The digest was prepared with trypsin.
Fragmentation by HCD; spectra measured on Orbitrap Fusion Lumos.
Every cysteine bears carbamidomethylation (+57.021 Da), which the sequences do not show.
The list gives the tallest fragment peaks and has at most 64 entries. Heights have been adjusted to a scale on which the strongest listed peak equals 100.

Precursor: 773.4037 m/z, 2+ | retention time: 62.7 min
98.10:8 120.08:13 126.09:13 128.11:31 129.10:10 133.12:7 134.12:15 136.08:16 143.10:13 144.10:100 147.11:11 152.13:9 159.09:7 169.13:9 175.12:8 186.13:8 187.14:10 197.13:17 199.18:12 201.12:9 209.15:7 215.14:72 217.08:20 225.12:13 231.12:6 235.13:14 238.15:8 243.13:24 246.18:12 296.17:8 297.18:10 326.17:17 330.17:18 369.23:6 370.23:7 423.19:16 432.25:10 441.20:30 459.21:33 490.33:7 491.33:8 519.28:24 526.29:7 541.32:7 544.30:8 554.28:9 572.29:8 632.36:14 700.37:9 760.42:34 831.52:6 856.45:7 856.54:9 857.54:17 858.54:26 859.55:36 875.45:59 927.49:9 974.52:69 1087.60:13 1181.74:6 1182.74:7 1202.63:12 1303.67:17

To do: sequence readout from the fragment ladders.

With a charge of 2+, the precursor at m/z 773.4037 amounts to 1544.793 Da as a neutral molecule.

From a start of water plus a proton (19.018), the y ions read from the C-terminal end:
y1 147.11: +128.09 = K
y2 246.18: +99.07 = V
y ion 432.25: +186.07 = possibly W, or A + D, or E + G
y ion 519.28: +87.03 = S
y ion 632.36: +113.08 = L/I
y ion 760.42: +128.06 = possibly Q, or A + G
y ion 875.45: +115.03 = D
y ion 974.52: +99.07 = V
y ion 1087.60: +113.08 = L/I
y ion 1202.63: +115.03 = D
y ion 1303.67: +101.04 = T
The gap from the last y ion to the whole peptide (MH+) is 242.13, which corresponds to possibly E + L/I, or K + N

Beginning at a proton (1.007), read the b ions from the N-terminus:
b2 243.13: +242.12 = possibly E + L/I, or K + N
b4 459.21: +216.08 = possibly D + T, or E + S
b5 572.29: +113.08 = L/I

Reading, N- to C-terminus: [242.12 Da]TDLVD[128.06 Da]LS[186.07 Da]VK (unresolved stretches are given as masses). Mass does not tell L from I, so L stands for either.

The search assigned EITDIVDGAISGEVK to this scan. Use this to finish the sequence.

The gap of 242.12 is EI, calculated 242.127.
The gap of 128.06 is GA, calculated 128.059.
The gap of 186.07 is GE, calculated 186.064.
Total: 1544.793 Da calculated, 1544.793 Da from the precursor.

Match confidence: 0.99
Annotation: y1 = 147.11, y2 = 246.18, y4 = 432.25, y5 = 519.28, y6 = 632.36, y8 = 760.42, y9 = 875.45, y10 = 974.52, y11 = 1087.60, y11++ = 544.30, y12 = 1202.63, y13 = 1303.67, b2 = 243.13, b4 = 459.21, b5 = 572.29, y1-H2O = 129.10, y14-NH3++ = 700.37, b2-H2O = 225.12, b3-H2O = 326.17, b4-H2O = 441.20, b5-H2O = 554.28, a2 = 215.14, int. IS = 201.12, int. TD = 217.08, int. ITD = 330.17